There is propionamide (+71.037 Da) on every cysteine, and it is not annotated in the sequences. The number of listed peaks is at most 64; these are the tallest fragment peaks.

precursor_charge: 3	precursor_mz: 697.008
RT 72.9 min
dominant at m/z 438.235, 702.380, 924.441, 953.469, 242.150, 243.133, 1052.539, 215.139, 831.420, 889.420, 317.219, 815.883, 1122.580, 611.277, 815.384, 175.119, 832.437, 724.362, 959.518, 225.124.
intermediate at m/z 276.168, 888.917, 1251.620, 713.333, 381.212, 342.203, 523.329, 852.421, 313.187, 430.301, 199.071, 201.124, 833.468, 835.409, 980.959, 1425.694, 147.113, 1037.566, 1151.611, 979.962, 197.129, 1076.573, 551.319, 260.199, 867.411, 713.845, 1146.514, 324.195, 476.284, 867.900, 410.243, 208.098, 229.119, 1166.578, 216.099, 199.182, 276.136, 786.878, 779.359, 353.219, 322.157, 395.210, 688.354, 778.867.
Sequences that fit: {"LQAFGFCEYKEPESTLR": "confident"}
PTMs: only the fixed ones | Share of listed intensity explained: 38% | Backbone bonds with an ion: 12 of 16 | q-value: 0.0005 | Organism: Homo sapiens | Neutral mass: 2088.002 Da | Residues the ladder does not order: L1-Q2, P12-E13, S14-L16
Marked peaks:
m/z 175.119: y1
m/z 476.284: y4
m/z 702.380: y6
m/z 831.420: y7
m/z 959.518: y8
m/z 1122.580: y9
m/z 1251.620: y10
m/z 713.333: y11(2+)
m/z 786.878: y12(2+)
m/z 815.384: y13(2+)
m/z 888.917: y14(2+)
m/z 924.441: y15(2+)
m/z 242.150: b2
m/z 313.187: b3
m/z 225.124: b2-17
m/z 276.136: int. AFG
m/z 815.883: y13(2+) iso1
m/z 889.420: y14(2+) iso1

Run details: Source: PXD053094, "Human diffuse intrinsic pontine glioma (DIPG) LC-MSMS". The specimen is from Homo sapiens. Sample details: material: anti-Flag immunoprecipitate from whole-cell lysate; extract: Flag affinity pull-down, SDS-PAGE gel bands. The sample was digested using trypsin. Fragment spectra were generated by HCD and measured on Q Exactive HF.